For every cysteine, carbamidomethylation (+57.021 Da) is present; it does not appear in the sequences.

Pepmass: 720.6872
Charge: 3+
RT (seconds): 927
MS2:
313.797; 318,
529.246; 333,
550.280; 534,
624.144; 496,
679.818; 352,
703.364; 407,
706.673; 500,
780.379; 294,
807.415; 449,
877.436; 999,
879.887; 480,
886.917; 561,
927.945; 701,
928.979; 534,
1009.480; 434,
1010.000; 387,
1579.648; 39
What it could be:
1. AAYTTGDKKYSGDVTVDPSGK (probable, 90%)
PTMs: none | Precursor error: +0.7 ppm | Backbone bonds with an ion: 7 of 20 | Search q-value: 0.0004 | Protein's organism: Chlamydomonas reinhardtii | Observed mass: 2159.040 Da | Order not shown by the fragments: T5-Y10, S11-D13, T15-D17, P18-K21
Fragment assignments:
550.28 b_10 2+
679.82 b_13 2+
703.36 y_7
877.44 y_17 2+
886.92 b_17 2+
927.95 y_18 2+
1009.48 y_19 2+

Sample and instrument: Derived from Chlamydomonas reinhardtii. Experimental condition: material: purified mitochondria; extract: immunoprecipitation eluate. Proteolytic enzyme: trypsin. The instrument in this experiment was Q Exactive.